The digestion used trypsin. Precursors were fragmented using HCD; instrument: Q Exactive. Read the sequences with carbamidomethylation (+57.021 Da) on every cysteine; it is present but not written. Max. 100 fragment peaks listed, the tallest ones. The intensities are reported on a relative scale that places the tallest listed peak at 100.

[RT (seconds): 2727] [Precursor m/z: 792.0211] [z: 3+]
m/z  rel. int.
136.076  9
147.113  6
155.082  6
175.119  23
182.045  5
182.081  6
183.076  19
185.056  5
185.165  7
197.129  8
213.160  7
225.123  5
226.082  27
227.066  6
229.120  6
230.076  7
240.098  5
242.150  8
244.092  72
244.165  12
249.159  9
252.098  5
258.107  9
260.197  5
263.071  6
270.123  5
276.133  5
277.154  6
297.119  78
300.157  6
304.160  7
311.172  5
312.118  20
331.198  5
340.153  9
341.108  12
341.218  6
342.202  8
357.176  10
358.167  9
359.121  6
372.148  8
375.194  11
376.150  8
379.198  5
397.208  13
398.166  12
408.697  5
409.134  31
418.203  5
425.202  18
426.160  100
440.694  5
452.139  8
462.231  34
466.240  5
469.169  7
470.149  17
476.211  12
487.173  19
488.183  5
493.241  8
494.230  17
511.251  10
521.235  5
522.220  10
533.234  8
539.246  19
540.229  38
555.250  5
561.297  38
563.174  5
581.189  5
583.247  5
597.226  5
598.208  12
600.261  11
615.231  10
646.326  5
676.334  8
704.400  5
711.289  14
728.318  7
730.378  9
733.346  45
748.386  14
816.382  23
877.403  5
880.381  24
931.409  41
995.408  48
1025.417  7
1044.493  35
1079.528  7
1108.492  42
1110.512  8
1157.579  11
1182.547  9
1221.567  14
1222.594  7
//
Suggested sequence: (-17.03)-QANEIQDNEQILDM(+15.99)GDVSAER (confidence 0.99)
PTMs: cyclisation to pyroglutamate on the N-terminus and oxidation on M14 | Chemical formula: C95H152N28O41S | Backbone bonds with an ion: 15 of 20 | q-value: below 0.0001 | Measured neutral mass: 2373.041 Da
Labelled peaks:
mz,ion
175.119,y1 +R
304.160,y2 +E
375.194,y3 +A
462.231,y4 +S
561.297,y5 +V
733.346,y7 +GD
880.381,y8 +M(+15.99)
440.694,y8^2+
995.408,y9 +D
1108.492,y10 +L
1221.567,y11 +I
183.076,b2 +(-17.03)-QA
297.119,b3 +N
426.160,b4 +E
539.246,b5 +I
1025.417,b9
816.382,y8-CH4SO
408.697,y8-CH4SO^2+
931.409,y9-CH4SO
1044.493,y10-CH4SO
1157.579,y11-CH4SO
409.134,b4-NH3
521.235,b5-H2O
522.220,b5-NH3
155.082,a2
398.166,a4
511.251,a5
226.082,internal NE-H2O
229.120,internal LD
230.076,internal DN
240.098,internal EQ-H2O
242.150,internal IQ
244.092,internal NE
258.107,internal EQ
263.071,internal DM(+15.99)
341.108,internal DNE-H2O
342.202,internal ILD
357.176,internal NEI
359.121,internal DNE
372.148,internal NEQ
376.150,internal LDM(+15.99)